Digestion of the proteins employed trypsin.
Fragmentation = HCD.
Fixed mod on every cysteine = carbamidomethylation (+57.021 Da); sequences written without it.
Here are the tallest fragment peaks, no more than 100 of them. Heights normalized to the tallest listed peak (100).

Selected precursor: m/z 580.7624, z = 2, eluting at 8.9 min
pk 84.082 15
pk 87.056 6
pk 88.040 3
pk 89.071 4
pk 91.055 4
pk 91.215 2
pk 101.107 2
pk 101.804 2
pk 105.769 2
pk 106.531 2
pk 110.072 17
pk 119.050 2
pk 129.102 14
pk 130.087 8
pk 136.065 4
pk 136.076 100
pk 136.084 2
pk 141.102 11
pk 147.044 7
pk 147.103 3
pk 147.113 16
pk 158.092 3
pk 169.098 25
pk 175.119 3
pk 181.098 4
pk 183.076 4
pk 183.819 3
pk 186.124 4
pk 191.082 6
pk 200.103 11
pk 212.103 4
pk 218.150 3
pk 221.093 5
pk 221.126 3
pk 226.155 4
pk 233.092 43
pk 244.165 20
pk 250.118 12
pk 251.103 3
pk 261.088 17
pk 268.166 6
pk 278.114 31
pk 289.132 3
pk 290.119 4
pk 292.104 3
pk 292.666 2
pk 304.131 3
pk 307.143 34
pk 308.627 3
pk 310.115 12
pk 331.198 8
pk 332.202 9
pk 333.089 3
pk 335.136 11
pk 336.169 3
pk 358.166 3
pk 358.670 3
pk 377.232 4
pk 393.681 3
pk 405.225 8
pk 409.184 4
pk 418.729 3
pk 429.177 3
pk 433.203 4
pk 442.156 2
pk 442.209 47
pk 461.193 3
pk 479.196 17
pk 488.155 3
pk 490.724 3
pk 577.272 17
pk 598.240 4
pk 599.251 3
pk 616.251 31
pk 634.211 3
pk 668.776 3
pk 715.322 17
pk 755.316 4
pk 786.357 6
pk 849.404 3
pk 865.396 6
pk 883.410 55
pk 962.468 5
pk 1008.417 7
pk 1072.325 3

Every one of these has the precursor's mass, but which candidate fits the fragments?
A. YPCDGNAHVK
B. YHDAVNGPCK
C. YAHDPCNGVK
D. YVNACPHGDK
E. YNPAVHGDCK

E, namely YNPAVHGDCK.

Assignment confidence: 99%
Ions assigned: 84.082 -> immonium K-NH3; 87.056 -> immonium N; 88.040 -> immonium D; 101.107 -> immonium K; 110.072 -> immonium H; 129.102 -> y1-H2O; 130.087 -> y1-NH3; 136.076 -> immonium Y; 141.102 -> int PA-CO; 147.113 -> y1; 169.098 -> int PA; 212.103 -> int NP; 250.118 -> a2; 261.088 -> b2-NH3; 268.166 -> int PAV; 278.114 -> b2; 289.132 -> y2-H2O; 290.119 -> y2-NH3; 307.143 -> y2; 308.627 -> y5 2+; 310.115 -> int HGD; 333.089 -> int GDC; 358.166 -> y6 2+; 393.681 -> y7 2+; 405.225 -> int PAVH; 409.184 -> int VHGD; 429.177 -> b4-NH3; 433.203 -> y8-H2O 2+; 442.209 -> y8 2+; 479.196 -> y4; 577.272 -> int PAVHGD; 598.240 -> y5-H2O; 616.251 -> y5; 715.322 -> y6; 786.357 -> y7; 865.396 -> y8-H2O; 883.410 -> y8